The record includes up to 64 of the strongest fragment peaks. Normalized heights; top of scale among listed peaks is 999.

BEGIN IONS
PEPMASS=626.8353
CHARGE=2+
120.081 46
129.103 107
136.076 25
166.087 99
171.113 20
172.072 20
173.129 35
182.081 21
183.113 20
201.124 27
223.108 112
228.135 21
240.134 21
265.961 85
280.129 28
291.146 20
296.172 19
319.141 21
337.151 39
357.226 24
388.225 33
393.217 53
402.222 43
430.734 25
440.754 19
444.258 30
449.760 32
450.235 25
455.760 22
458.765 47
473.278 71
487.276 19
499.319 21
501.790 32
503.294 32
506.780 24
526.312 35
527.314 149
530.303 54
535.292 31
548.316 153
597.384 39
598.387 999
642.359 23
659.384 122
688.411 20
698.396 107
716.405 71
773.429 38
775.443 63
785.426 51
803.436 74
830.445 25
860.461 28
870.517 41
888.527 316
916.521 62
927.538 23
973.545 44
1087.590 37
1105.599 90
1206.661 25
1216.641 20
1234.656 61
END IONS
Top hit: RISSSKGSLGGGF [0.99]
Modified residues: none | Calculated monoisotopic mass: 1251.6571 Da | Intensity explained: 41% | Protein match: Keratin, type I cytoskeletal 10 (KRT10, P13645) | Stretches of unproven order: R1-S3, S5-K6
Fragment matches:
| m/z | ion |
|---|---|
| 120.081 | Imm-F |
| 166.087 | y1+ |
| 172.072 | int(GGG) |
| 223.108 | y2+ |
| 228.135 | int(LGG) |
| 280.129 | y3+ |
| 319.141 | y4-H2O+ |
| 337.151 | y4+ |
| 357.226 | b3+ |
| 393.217 | b8-H2O++ |
| 402.222 | b8++ |
| 444.258 | b4+ |
| 449.760 | b9-H2O++ |
| 450.235 | y5+ |
| 458.765 | b9++ |
| 487.276 | b10++ |
| 506.780 | b11-H2O++ |
| 535.292 | b12-H2O++ |
| 642.359 | b6-NH3+ |
| 659.384 | b6+ |
| 688.411 | a7+ |
| 698.396 | b7-H2O+ |
| 716.405 | b7+ |
| 775.443 | a8+ |
| 785.426 | b8-H2O+ |
| 803.436 | b8+ |
| 888.527 | a9+ |
| 916.521 | b9+ |
| 973.545 | b10+ |
| 1087.590 | b12+ |

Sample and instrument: Sample origin: Caenorhabditis elegans. Conditions of this sample: strain: syp-4::ha(ie29); gfp::cosa-1(meIs8); genotype: HA-tagged SYP-4, GFP-tagged COSA-1; material: meiotic nuclei from germline; time: young adult (48 hours after L1); medium: peptone-enriched nematode growth medium with E. coli OP50; treatment: bait: anti-HA antibody (SYP-4::HA); extract: anti-HA immunoprecipitation, in-gel digestion. The protease here was chymotrypsin.